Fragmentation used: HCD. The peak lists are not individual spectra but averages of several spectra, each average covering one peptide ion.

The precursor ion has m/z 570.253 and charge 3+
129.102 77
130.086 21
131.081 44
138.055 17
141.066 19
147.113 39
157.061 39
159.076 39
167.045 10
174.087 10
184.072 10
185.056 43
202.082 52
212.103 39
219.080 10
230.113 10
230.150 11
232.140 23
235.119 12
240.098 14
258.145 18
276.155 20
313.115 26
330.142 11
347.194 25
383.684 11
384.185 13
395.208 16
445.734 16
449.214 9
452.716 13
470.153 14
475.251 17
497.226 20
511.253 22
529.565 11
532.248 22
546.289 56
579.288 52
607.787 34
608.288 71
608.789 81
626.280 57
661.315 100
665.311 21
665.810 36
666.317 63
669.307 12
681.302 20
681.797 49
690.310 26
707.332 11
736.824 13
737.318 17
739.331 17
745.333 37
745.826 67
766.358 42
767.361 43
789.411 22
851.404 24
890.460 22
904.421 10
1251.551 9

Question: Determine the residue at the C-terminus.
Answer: K, that is, lysine.

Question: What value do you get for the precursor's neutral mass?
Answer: First m/z − 1.00728, then × 3: 1707.737 Da.

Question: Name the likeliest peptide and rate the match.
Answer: SNQQDDMTKN(deam)AQAEK (99%)

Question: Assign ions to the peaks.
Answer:
y1-H2O: 129.102
y1-NH3: 130.086
y1: 147.113
a2: 174.087
b2-H2O: 184.072
b2-NH3: 185.056
b2: 202.082
internal-TK: 230.150
y2-H2O: 258.145
y2: 276.155
b3-NH3: 313.115
b3: 330.142
y3: 347.194
y7²⁺: 395.208
y8²⁺: 445.734
y4: 475.251
y9²⁺: 511.253
y5: 546.289
y11²⁺: 626.280
y6: 661.315
y12-H2O²⁺: 681.302
y12²⁺: 690.310
y13-H2O²⁺: 745.333
y13-NH3²⁺: 745.826
y7: 789.411
y8: 890.460
y11: 1251.551